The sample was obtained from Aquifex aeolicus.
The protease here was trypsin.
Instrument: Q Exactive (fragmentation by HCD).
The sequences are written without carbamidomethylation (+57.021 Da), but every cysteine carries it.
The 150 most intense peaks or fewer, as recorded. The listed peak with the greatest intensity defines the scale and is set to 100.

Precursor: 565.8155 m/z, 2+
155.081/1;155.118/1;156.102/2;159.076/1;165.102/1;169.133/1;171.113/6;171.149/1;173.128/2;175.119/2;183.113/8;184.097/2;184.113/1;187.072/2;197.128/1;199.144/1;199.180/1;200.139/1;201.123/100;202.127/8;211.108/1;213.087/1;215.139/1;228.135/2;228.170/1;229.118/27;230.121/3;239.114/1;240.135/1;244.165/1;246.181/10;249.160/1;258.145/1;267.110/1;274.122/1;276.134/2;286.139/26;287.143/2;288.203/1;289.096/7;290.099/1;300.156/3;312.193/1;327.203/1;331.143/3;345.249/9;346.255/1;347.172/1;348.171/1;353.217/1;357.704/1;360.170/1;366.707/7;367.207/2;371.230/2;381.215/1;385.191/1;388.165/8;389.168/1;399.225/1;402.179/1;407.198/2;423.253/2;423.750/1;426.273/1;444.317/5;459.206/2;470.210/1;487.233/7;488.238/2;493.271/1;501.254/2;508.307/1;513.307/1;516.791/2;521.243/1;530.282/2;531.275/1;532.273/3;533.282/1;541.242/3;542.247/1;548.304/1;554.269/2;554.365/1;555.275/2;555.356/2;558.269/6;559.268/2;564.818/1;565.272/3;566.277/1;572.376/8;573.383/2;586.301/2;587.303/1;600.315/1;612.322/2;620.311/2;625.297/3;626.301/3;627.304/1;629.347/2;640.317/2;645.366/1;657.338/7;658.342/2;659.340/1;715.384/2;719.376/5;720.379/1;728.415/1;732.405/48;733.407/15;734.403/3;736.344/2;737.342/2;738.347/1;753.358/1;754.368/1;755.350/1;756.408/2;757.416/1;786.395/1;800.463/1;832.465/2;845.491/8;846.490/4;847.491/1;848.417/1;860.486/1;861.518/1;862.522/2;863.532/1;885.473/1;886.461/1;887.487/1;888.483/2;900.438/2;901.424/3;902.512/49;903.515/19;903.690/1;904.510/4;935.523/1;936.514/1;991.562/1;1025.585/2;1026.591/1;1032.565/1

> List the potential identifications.
DLGLCQVVVK
Estimated confidence: very strong

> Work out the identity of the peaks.
| m/z | ion |
|---|---|
| 246.18 | y2 |
| 345.25 | y3 |
| 444.32 | y4 |
| 572.38 | y5 |
| 732.41 | y6 |
| 366.71 | y6++ |
| 845.49 | y7 |
| 423.25 | y7++ |
| 902.51 | y8 |
| 508.31 | y9++ |
| 229.12 | b2 |
| 286.14 | b3 |
| 399.23 | b4 |
| 228.17 | y2-H2O |
| 715.38 | y6-NH3 |
| 211.11 | b2-H2O |
| 381.22 | b4-H2O |
| 541.24 | b5-H2O |
| 201.12 | a2 |
| 258.15 | a3 |
| 371.23 | a4 |
| 171.11 | internal-LG |
| 171.15 | internal-VV-CO |
| 199.14 | internal-VV |
| 200.14 | internal-QV-CO |
| 228.14 | internal-QV |
| 274.12 | internal-LC |
| 289.10 | internal-CQ |
| 327.20 | internal-QVV |
| 331.14 | internal-GLC |
| 388.17 | internal-CQV |
| 402.18 | internal-LCQ |
| 426.27 | internal-QVVV |
| 487.23 | internal-CQVV |
| 202.13 | a2 M+1 |
| 230.12 | b2 M+1 |
| 287.14 | b3 M+1 |
| 290.10 | internal-CQ M+1 |
| 346.26 | y3 M+1 |
| 367.21 | y6++ M+1 |
| 389.17 | internal-CQV M+1 |
| 423.75 | y7++ M+1 |
| 488.24 | internal-CQVV M+1 |
| 542.25 | b5-H2O M+1 |
| 573.38 | y5 M+1 |
| 733.41 | y6 M+1 |
| 846.49 | y7 M+1 |
| 847.49 | y7 M+2 |
| 903.52 | y8 M+1 |
| 904.51 | y8 M+2 |